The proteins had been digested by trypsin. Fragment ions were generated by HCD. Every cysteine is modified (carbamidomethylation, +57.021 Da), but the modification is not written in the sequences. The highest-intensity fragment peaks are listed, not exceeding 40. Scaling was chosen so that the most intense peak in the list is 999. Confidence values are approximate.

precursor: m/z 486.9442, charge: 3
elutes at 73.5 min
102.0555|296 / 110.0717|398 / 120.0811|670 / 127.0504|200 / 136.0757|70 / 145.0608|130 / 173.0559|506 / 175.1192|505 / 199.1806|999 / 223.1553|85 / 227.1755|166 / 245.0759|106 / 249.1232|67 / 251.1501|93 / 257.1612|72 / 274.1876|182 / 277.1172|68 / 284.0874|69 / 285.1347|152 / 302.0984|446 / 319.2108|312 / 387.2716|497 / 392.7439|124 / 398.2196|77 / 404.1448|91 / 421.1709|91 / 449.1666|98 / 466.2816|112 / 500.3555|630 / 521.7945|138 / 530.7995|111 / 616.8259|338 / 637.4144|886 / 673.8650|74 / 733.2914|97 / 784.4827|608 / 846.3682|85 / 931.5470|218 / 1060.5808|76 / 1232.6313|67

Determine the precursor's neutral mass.
1457.811 Da, obtained as 3 × (m/z − 1.00728).

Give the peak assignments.
175.1192 y1 +R; 274.1876 y2 +V; 387.2716 y3 +L; 500.3555 y4 +I; 637.4144 y5 +H; 319.2108 y5²⁺; 784.4827 y6 +F; 392.7439 y6²⁺; 931.5470 y7 +F; 466.2816 y7²⁺; 530.7995 y8²⁺ +E; 1232.6313 y10 +GD; 616.8259 y10²⁺; 227.1755 b2 +II; 257.1612 y2-NH3; 521.7945 y8-H2O²⁺; 199.1806 a2; 145.0608 int. GD-CO; 173.0559 int. GD; 223.1553 int. HI-CO; 245.0759 int. DE; 249.1232 int. EF-CO; 251.1501 int. HI; 277.1172 int. EF; 284.0874 int. GDE-H2O; 285.1347 int. FH; 302.0984 int. GDE; 398.2196 int. FHI; 449.1666 int. GDEF; 102.0555 E immonium; 110.0717 H immonium; 120.0811 F immonium

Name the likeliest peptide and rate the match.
{"IIGDEFFHILVR": 0.99}

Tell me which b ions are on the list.
b2.

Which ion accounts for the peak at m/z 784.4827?
m/z 784.4827 is identified as y6, representing the last 6 residues (FHILVR), charge 1+.

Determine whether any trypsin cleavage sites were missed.
No missed sites.